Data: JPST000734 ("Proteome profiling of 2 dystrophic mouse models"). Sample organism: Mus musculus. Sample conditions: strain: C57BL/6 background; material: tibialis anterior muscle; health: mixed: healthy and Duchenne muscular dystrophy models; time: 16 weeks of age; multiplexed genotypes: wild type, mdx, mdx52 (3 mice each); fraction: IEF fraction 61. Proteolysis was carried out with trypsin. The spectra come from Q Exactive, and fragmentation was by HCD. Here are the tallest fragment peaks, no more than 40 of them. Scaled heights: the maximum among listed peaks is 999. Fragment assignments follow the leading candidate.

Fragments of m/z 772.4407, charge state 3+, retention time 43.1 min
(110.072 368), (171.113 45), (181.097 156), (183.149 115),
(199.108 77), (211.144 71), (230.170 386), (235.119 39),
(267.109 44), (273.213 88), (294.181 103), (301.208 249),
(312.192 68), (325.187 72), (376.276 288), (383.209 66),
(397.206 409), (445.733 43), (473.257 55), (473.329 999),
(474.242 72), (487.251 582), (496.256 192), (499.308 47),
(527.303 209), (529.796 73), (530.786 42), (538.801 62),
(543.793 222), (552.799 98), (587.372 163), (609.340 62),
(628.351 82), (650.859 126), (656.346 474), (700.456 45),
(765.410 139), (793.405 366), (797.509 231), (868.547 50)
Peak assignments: 110.072: imm. H, 171.113: int PT-CO, 181.097: int PT-H2O, 183.149: int PL-CO, 199.108: int PT, 211.144: int PL, 230.170: tag ion, 235.119: int HP, 267.109: int EH, 273.213: a1, 294.181: int PTL-H2O, 301.208: b1, 312.192: int PTL, 325.187: int PLN, 376.276: y1, 397.206: b5++, 445.733: b6++, 473.329: y2, 487.251: b7-H2O++, 496.256: b7++, 499.308: a3, 527.303: b3, 543.793: b8-H2O++, 552.799: b8++, 587.372: y3, 609.340: b9++, 628.351: a4, 650.859: b10-H2O++, 656.346: b4, 700.456: y4, 765.410: a5, 793.405: b5, 797.509: y5, 868.547: y6
Assignment: [TMT6plex]-APEEHPTLLTEAPLNPK[TMT6plex], 99%
Modified residues: a TMT 6/10/11-plex tag on the N-terminus and a TMT 6/10/11-plex tag on K17; Elemental formula: C99[13C]8H173N23[15N]2O31; Monoisotopic mass: 2314.2938 Da; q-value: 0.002; Order not shown by the fragments: P2-E3, T10-E11